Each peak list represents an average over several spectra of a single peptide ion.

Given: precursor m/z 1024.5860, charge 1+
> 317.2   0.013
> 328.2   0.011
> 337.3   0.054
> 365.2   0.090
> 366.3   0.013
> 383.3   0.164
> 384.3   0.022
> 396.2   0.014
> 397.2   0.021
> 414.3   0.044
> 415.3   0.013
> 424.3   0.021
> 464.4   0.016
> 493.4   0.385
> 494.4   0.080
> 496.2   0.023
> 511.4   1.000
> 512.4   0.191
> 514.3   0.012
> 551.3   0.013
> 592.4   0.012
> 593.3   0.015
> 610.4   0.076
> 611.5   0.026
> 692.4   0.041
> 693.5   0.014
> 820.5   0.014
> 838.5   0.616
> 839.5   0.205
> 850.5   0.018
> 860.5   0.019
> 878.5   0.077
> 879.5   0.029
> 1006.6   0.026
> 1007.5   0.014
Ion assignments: 511.4 [y5] | 610.4 [y6 +V] | 838.5 [y8 +PM] | 878.5 [b9] | 493.4 [y5-H2O] | 496.2 [b5-H2O] | 1006.6 [prec-H2O] | 494.4 [y5-H2O isotope] | 512.4 [y5 isotope] | 611.5 [y6 isotope] | 839.5 [y8 isotope] | 879.5 [b9 isotope]
First choice: SVPMVPPGIK (0.99)
Calculated monoisotopic mass: 1023.5787 Da; From protein: Lumican (Lum, P51886); Taxon: Rattus norvegicus; Residues the ladder does not order: S1-V2, P3-M4, P6-I9

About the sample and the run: Sample from Rattus norvegicus. Spectra were acquired by CID fragmentation. Fragment m/z values are accurate only to about 0.5.